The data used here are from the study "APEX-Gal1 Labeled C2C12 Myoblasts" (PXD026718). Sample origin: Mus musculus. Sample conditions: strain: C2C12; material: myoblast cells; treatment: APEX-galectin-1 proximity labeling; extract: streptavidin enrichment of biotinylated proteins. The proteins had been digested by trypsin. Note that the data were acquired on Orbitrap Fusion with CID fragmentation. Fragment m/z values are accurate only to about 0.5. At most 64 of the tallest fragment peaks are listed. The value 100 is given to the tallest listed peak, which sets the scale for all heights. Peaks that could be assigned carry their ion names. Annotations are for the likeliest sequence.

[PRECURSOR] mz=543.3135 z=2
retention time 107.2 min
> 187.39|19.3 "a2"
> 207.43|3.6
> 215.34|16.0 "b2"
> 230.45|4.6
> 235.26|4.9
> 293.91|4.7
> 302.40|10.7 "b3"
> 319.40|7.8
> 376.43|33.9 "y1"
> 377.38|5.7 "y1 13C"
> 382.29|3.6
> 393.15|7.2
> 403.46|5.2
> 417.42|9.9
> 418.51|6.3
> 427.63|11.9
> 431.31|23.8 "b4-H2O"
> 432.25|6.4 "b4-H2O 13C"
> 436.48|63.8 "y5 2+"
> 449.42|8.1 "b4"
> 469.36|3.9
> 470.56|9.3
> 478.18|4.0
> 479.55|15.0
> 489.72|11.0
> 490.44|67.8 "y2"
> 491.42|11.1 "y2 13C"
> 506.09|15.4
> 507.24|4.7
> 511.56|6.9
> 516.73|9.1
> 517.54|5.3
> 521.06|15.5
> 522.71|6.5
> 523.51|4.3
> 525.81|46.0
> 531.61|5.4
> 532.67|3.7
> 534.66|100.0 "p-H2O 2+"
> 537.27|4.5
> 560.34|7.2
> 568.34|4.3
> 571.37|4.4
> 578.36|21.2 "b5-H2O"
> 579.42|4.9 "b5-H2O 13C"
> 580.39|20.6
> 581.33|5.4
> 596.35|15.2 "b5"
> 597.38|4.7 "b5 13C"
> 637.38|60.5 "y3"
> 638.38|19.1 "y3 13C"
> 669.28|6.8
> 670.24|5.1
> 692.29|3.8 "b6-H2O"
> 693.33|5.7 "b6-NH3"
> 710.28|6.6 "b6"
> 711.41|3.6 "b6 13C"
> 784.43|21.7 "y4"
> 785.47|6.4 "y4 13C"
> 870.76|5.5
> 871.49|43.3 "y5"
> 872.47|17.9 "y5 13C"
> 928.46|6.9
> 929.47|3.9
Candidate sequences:
#1 TLSFFNK(+229.16) (confidence 0.98)
Molecular formula: C49[13C]4H81N10[15N]O13; Calculated monoisotopic mass: 1084.6120 Da; Share of listed intensity explained: 66%; Source protein: Collagen alpha-1(XII) chain (Col12a1, Q60847); Neutral mass: 1084.612 Da; Order not fixed by the main ion series: T1-L2